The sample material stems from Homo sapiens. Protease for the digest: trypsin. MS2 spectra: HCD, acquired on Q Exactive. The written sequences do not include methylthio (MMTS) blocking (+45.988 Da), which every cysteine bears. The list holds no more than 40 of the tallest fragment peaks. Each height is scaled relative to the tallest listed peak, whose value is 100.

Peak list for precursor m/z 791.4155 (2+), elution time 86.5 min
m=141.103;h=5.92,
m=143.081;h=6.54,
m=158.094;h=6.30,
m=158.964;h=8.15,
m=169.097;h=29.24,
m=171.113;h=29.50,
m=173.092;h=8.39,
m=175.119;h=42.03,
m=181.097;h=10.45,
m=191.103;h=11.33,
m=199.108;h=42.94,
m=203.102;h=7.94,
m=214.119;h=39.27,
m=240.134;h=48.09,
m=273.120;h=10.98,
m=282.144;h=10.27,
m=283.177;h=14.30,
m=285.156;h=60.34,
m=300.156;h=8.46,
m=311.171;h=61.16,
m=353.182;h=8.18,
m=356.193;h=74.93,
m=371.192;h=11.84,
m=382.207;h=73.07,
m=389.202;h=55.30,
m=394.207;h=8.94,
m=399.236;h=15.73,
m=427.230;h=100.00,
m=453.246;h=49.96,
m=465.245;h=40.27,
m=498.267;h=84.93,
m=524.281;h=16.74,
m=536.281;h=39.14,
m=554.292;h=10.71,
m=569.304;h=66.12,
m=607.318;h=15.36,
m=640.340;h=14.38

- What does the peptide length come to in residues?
  The peptide has 20 residues.

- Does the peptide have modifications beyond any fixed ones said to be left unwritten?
  No modification to report.

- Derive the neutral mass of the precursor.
  The expression (m/z − 1.00728) × 2 evaluates to 1580.816 Da.

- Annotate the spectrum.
  141.103	internal-AP-CO
143.081	b2
169.097	internal-AP
171.113	internal-PT-CO
173.092	y2-H2O
181.097	internal-PT-H2O
191.103	y2
199.108	internal-PT
203.102	internal-TT
214.119	b3
240.134	internal-AAP
282.144	internal-PTT-H2O
285.156	b4
300.156	internal-PTT
311.171	internal-AAAP
356.193	b5
371.192	y4-H2O
382.207	internal-PAAAA
389.202	y4
399.236	a6
427.230	b6
498.267	b7
569.304	b8
640.340	b9

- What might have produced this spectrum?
    AAAAAAAAAPAAAATAPTTA - very strong, 99%

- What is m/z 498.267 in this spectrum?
  What appears at m/z 498.267 is b7, namely the first 7 residues (AAAAAAA), charge 1+.

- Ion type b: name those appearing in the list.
  b2, b3, b4, b5, b6, b7, b8 and b9.